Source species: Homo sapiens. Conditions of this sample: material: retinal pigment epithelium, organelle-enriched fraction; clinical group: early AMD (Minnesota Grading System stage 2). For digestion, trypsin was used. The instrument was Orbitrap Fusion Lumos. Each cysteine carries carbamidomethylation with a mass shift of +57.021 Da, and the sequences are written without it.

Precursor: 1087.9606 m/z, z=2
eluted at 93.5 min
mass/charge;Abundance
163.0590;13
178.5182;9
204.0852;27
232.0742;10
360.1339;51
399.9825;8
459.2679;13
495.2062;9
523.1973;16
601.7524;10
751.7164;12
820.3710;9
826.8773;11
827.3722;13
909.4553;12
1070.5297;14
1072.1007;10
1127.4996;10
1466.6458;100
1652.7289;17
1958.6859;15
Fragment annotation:
ion	m/z
b2	232.0742
b3	360.1339
y4	459.2679
a4	495.2062
b4	523.1973
y7	909.4553
y12	1466.6458
y13	1652.7289
Best hit: CAQYWPDQGCWTYGNIR [very likely, 90%]
Calculated monoisotopic mass: 2173.9098 Da
Error: -1.5 ppm
Explained intensity: 59%
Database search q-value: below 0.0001
Source protein: Receptor-type tyrosine-protein phosphatase alpha (PTPRA, P18433)
Order not fixed by the main ion series: C1-A2, P6-C10, W11-Y13, G14-R17